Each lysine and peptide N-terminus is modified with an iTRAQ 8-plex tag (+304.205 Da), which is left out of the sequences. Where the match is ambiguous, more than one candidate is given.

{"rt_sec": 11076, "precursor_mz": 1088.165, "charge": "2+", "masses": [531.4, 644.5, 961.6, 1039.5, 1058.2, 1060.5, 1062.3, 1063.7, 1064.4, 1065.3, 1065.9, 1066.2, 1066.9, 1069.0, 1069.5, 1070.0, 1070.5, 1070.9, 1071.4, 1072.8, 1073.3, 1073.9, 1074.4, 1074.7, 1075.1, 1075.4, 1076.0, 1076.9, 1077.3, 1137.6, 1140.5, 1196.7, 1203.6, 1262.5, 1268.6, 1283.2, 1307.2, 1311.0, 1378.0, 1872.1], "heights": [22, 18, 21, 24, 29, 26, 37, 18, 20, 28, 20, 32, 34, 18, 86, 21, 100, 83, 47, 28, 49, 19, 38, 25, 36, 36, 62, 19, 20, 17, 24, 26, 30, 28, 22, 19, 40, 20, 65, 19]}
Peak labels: 961.6 [y5] | 1074.7 [y6 +I] | 531.4 [b2 +LI] | 644.5 [b3 +I] | 1378.0 [b9] | 1196.7 [b8-H2O]
Rank 1: LIILENTIYLFSK - 0.90
Modifications: only the fixed ones
Molecular formula: C90[13C]14H171N21[15N]2O26
Matched intensity: 13%
Backbone bonds with an ion: 5 of 12
Protein match: Methylcrotonoyl-CoA carboxylase subunit alpha, mitochondrial (MCCC1, Q96RQ3)
Location: 611-623
Measured neutral mass: 2174.315 Da
Residues whose order the peaks leave open: L1-I2, L4-T7, L10-K13

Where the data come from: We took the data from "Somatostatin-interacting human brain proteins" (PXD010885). organism=Homo sapiens. Experimental condition: material: brain frontal lobe extract; clinical group: non-dementia postmortem; extract: streptavidin affinity capture eluate with biotinylated somatostatin peptide baits; mixed baits: SST28, SST14, SST14Δ7–10 control. Protease used: trypsin. Instrument used: Orbitrap Fusion ETD. Fragmentation used: CID. The fragment scans are low resolution (about ±0.5 m/z).